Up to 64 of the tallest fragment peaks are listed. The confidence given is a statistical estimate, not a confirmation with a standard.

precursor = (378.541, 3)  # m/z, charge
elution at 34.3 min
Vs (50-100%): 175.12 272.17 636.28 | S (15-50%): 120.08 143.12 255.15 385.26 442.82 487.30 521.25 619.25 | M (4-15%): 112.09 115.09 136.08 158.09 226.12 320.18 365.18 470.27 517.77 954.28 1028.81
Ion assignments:
m/z 636.28: b5
m/z 272.17: y2
m/z 175.12: y1
m/z 619.25: b5-NH3
m/z 385.26: y3
m/z 255.15: y2-NH3
m/z 521.25: b4
m/z 112.09: Imm-R-NH3
m/z 158.09: y1-NH3
m/z 320.18: b2
m/z 136.08: Imm-Y
Top hit: RYSNDLLPR
Probability: 0.99
Modified residues: none
Elemental formula: C49H80N16O15
Theoretical neutral mass: 1132.5989 Da
Matched intensity: 70%
Backbone bonds with an ion: 6 of 8
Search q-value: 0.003
Precursor neutral mass: 1132.601 Da
Stretches of unproven order: R1-Y2, S3-N4

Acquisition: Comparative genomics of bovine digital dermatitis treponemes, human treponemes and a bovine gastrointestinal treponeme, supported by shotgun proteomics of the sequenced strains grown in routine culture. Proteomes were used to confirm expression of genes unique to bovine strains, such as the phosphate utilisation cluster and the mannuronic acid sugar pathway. Sample conditions: material: cell pellet. Cleaved with trypsin. Acquisition instrument: Q Exactive.